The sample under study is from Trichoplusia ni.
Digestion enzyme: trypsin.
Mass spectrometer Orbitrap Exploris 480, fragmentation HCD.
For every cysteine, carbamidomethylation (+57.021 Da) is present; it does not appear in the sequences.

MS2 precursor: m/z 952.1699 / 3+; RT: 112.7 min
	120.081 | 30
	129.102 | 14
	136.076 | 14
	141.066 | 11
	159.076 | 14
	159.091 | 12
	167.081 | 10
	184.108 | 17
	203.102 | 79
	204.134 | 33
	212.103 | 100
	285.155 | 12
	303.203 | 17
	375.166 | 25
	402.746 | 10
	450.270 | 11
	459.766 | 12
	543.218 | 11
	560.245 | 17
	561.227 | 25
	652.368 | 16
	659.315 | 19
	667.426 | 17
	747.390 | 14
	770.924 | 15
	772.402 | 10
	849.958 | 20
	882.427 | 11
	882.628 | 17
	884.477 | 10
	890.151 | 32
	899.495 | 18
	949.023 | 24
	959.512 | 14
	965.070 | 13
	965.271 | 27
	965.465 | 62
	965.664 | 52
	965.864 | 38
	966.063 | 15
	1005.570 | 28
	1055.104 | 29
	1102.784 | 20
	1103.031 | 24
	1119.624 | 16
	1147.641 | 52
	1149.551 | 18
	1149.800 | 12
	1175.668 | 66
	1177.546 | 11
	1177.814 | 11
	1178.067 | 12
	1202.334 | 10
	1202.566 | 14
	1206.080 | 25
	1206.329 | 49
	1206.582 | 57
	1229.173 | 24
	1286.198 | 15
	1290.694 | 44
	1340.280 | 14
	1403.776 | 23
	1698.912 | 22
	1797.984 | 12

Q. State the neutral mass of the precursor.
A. By the relation M = (m/z − 1.00728) × 3, M is 2853.488 Da.

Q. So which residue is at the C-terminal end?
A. Lysine, symbol K.

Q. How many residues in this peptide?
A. It has 27 residues.

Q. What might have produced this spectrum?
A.
- ADPNYGQVIVVGTHIDPVVEVTTFVGK, very strong

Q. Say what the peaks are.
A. 120.081 imm. F; 129.102 y1-H2O; 136.076 imm. Y; 159.076 a2; 204.134 y2; 285.155 internal GQV; 303.203 y3; 375.166 internal PNY; 450.270 y4; 543.218 b5-H2O; 560.245 internal PNYGQ; 561.227 b5; 652.368 y6; 659.315 internal PNYGQV; 770.924 y14 2+; 849.958 y16 2+; 890.151 y25 3+; 899.495 y17 2+; 949.023 y18 2+; 1005.570 y19 2+; 1055.104 y20 2+; 1147.641 y22 2+; 1175.668 y11; 1229.173 y23 2+; 1286.198 y24 2+; 1290.694 y12; 1403.776 y13; 1698.912 y16; 1797.984 y17